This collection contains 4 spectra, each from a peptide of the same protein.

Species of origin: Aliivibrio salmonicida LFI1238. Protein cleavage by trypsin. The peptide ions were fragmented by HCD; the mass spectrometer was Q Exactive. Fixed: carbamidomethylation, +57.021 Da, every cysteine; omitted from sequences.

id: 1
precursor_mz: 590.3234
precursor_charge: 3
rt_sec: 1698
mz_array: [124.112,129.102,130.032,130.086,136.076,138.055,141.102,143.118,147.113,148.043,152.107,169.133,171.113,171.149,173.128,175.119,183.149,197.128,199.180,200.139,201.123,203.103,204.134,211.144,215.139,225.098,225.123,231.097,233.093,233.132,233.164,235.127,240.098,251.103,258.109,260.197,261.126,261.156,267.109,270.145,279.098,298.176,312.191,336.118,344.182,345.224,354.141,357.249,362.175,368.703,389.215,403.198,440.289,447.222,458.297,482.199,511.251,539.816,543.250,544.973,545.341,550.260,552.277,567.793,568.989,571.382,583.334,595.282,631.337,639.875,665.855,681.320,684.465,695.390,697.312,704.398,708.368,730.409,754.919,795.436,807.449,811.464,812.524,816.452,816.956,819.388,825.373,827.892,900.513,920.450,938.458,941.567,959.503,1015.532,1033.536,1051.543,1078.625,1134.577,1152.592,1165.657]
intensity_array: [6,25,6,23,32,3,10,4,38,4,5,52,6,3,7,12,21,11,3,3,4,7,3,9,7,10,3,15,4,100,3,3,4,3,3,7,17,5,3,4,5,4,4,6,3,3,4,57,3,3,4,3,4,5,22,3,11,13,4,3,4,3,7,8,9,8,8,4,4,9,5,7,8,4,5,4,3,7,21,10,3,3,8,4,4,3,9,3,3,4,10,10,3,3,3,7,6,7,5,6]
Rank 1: M[Oxidation]ITELSHEQIITPIK [0.99]
Explained peaks: 129.10 (y1-H2O), 130.09 (y1-NH3), 147.11 (y1), 173.13 (internal-LS-CO), 183.15 (internal-PI-CO), 197.13 (b2-CH4SO), 201.12 (internal-LS), 203.10 (internal-TE-CO), 211.14 (internal-PI), 215.14 (internal-IT), 225.10 (internal-SH), 231.10 (internal-TE), 233.13 (a2), 240.10 (internal-EQ-H2O), 258.11 (internal-EQ), 260.20 (y2), 261.13 (b2), 267.11 (internal-HE), 298.18 (b3-CH4SO), 312.19 (internal-ITP), 344.18 (internal-ITE), 354.14 (internal-SHE), 357.25 (y3), 362.18 (b3), 440.29 (y4-H2O), 458.30 (y4), 482.20 (internal-SHEQ), 539.82 (y9 2+), 543.25 (b9 2+), 568.99 (parent-CH4SO 3+), 571.38 (y5), 583.33 (y10 2+), 639.88 (y11 2+), 684.47 (y6), 695.39 (y12-H2O 2+), 704.40 (y12 2+), 754.92 (y13 2+), 811.46 (y14 2+), 812.52 (y7), 941.57 (y8), 1078.63 (y9), 1134.58 (b10-CH4SO), 1165.66 (y10)
Probably mixed in: LGIRPEEYQEYVDR/3 at m/z 589.63, with 171.11 (b2), 175.12 (y1), 389.22 (y3), 552.28 (y4), 681.32 (y5), 795.44 (b7)

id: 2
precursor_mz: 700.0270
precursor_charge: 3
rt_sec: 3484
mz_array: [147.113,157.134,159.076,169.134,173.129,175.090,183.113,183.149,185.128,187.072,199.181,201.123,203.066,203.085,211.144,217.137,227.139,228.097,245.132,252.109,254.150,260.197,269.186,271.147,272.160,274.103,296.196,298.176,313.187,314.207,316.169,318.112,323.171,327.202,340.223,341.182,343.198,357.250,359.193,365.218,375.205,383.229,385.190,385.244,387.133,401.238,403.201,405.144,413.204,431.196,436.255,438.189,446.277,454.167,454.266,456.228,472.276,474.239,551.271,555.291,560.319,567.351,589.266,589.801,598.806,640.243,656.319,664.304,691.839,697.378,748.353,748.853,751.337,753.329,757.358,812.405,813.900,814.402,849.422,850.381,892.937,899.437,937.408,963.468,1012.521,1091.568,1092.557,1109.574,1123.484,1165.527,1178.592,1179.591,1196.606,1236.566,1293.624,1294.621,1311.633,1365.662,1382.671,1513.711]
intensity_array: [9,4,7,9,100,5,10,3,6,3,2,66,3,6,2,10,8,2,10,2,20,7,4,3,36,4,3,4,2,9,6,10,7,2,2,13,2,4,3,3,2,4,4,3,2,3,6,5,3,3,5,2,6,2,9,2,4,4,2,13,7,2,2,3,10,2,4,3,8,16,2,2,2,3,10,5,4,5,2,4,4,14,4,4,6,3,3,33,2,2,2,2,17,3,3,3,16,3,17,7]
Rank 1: SLISALMADSPLSDHNWLK [0.99]
Explained peaks: 147.11 (y1), 157.13 (internal-AL-CO), 159.08 (internal-SA), 173.13 (a2), 175.09 (internal-MA-CO), 183.11 (b2-H2O), 183.15 (internal-PL-CO), 185.13 (internal-AL), 187.07 (internal-AD), 201.12 (b2), 203.07 (internal-DS), 203.09 (internal-MA), 211.14 (internal-PL), 217.14 (internal-LM-CO), 245.13 (internal-LM), 252.11 (internal-HN), 254.15 (internal-ISA-H2O), 260.20 (y2), 272.16 (internal-ISA), 274.10 (internal-ADS), 296.20 (b3-H2O), 298.18 (internal-SPL), 314.21 (b3), 316.17 (internal-ALM), 318.11 (internal-MAD), 383.23 (b4-H2O), 385.24 (internal-LISA), 401.24 (b4), 403.20 (internal-SALM), 405.14 (internal-MADS), 413.20 (internal-DSPL), 431.20 (internal-LMAD), 438.19 (internal-HNW), 446.28 (y3), 454.17 (internal-SDHN), 454.27 (b5-H2O), 472.28 (b5), 551.27 (internal-HNWL), 555.29 (y9 2+), 560.32 (y4), 567.35 (b6-H2O), 589.80 (y10-H2O 2+), 598.81 (y10 2+), 656.32 (y11 2+), 664.30 (internal-PLSDHN), 691.84 (y12 2+), 697.38 (y5), 748.35 (y13-H2O 2+), 748.85 (y13-NH3 2+), 757.36 (y13 2+), 812.41 (y6), 813.90 (y14 2+), 814.40 (y14 2+ isotope), 849.42 (y15 2+), 892.94 (y16 2+), 899.44 (y7), 1012.52 (y8), 1091.57 (y9-H2O), 1092.56 (y9-NH3), 1109.57 (y9), 1178.59 (y10-H2O), 1179.59 (y10-H2O isotope), 1196.61 (y10), 1293.62 (y11-H2O), 1294.62 (y11-H2O isotope), 1311.63 (y11), 1382.67 (y12), 1513.71 (y13)

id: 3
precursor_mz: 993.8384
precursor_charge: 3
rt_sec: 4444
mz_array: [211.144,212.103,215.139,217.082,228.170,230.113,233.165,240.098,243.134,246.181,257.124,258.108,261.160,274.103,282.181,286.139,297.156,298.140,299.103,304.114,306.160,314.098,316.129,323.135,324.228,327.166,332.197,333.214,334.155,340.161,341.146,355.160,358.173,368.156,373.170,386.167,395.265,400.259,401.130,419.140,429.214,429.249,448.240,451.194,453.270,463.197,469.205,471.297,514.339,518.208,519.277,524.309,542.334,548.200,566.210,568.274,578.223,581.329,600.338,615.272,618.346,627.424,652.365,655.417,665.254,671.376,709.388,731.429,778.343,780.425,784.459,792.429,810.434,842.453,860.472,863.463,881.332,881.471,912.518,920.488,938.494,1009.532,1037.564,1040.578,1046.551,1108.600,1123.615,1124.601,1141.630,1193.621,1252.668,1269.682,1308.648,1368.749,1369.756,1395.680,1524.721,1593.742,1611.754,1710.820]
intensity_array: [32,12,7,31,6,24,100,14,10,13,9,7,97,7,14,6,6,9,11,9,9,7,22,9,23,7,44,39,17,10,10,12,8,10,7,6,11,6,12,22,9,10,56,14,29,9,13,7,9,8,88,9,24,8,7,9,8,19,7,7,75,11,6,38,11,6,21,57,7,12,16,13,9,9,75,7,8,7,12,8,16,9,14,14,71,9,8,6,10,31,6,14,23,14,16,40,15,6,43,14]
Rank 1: FIAPLLEQQTQVSESDFWEIVADSVK [0.99]
Explained peaks: 211.14 (internal-PL), 212.10 (internal-QT-H2O), 215.14 (internal-LE-CO), 217.08 (internal-SE), 228.17 (y2-H2O), 230.11 (internal-QT), 233.17 (a2), 240.10 (internal-EQ-H2O), 243.13 (internal-LE), 246.18 (y2), 257.12 (internal-QQ), 258.11 (internal-EQ), 261.16 (b2), 274.10 (internal-ADS), 282.18 (internal-IAP), 286.14 (internal-VAD), 304.11 (internal-SES), 306.16 (internal-FW-CO), 316.13 (internal-WE), 324.23 (internal-PLL), 332.20 (b3), 333.21 (y3), 334.16 (internal-FW), 340.16 (internal-QQT-H2O), 358.17 (internal-QQT), 368.16 (internal-EQQ-H2O), 373.17 (internal-VADS), 386.17 (internal-EQQ), 395.27 (internal-IAPL), 419.14 (internal-SESD), 429.21 (internal-WEI), 429.25 (b4), 448.24 (y4), 453.27 (internal-PLLE), 463.20 (internal-FWE), 514.34 (a5), 519.28 (y5), 542.33 (b5), 578.22 (internal-DFWE), 581.33 (internal-PLLEQ), 600.34 (y6-H2O), 618.35 (y6), 627.42 (a6), 655.42 (b6), 709.39 (internal-PLLEQQ), 731.43 (y7), 784.46 (b7), 860.47 (y8), 912.52 (b8), 1040.58 (b9), 1046.55 (y9), 1123.62 (b10-H2O), 1124.60 (b10-NH3), 1141.63 (b10), 1193.62 (y10), 1269.68 (b11), 1308.65 (y11), 1368.75 (b12), 1369.76 (b12 isotope), 1395.68 (y12), 1524.72 (y13), 1593.74 (y14-H2O), 1611.75 (y14), 1710.82 (y15)

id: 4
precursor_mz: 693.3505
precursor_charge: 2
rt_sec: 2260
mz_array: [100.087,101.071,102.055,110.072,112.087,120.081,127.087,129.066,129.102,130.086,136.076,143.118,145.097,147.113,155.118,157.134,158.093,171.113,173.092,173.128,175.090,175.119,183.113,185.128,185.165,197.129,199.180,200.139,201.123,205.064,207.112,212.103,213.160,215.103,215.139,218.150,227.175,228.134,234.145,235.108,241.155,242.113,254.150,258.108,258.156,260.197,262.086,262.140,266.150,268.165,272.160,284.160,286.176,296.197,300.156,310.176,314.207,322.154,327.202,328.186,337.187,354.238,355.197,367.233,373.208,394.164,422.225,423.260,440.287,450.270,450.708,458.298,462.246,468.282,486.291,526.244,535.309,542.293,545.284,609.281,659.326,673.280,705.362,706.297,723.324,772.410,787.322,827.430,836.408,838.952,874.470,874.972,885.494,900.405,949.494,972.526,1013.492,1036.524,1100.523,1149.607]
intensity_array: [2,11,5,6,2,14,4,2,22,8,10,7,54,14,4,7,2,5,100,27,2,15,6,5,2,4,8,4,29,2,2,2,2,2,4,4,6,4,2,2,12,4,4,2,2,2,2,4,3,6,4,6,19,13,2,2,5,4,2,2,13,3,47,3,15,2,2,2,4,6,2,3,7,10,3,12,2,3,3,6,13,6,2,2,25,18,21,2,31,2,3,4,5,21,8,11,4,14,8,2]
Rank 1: TALSILNM[Oxidation]GFM[Oxidation]R [0.99]
Explained peaks: 112.09 (immonium R-NH3), 120.08 (immonium F), 145.10 (a2), 157.13 (internal-AL-CO), 158.09 (y1-NH3), 173.09 (b2), 173.13 (internal-LS-CO), 175.12 (y1), 183.11 (internal-LS-H2O), 185.13 (internal-AL), 199.18 (internal-IL-CO), 200.14 (internal-LN-CO), 201.12 (internal-LS), 205.06 (internal-M[Oxidation]G), 227.18 (internal-IL), 228.13 (internal-LN), 254.15 (internal-ALS-H2O), 258.16 (y2-CH4SO), 262.09 (internal-NM[Oxidation]), 268.17 (b3-H2O), 272.16 (internal-ALS), 286.18 (b3), 296.20 (internal-LSI-H2O), 314.21 (internal-LSI), 322.15 (y2), 355.20 (b4-H2O), 373.21 (b4), 394.16 (y6 2+), 450.71 (y7 2+), 458.30 (a5), 462.25 (y4-CH4SO), 468.28 (b5-H2O), 486.29 (b5), 526.24 (y4), 609.28 (y5-CH4SO), 673.28 (y5), 723.32 (y6-CH4SO), 787.32 (y6), 836.41 (y7-CH4SO), 900.41 (y7), 949.49 (y8-CH4SO), 1013.49 (y8), 1036.52 (y9-CH4SO), 1100.52 (y9), 1149.61 (y10-CH4SO)

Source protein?
Bisucaberin biosynthesis protein C (bibC, B6EP94).

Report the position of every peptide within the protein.
MITELSHEQIITPIK (233-247), TALSILNMGFMR (505-516), SLISALMADSPLSDHNWLK (618-636), FIAPLLEQQTQVSESDFWEIVADSVK (725-750).

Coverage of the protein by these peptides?
Residues covered: 72; residues in the protein: 819; coverage: 9%.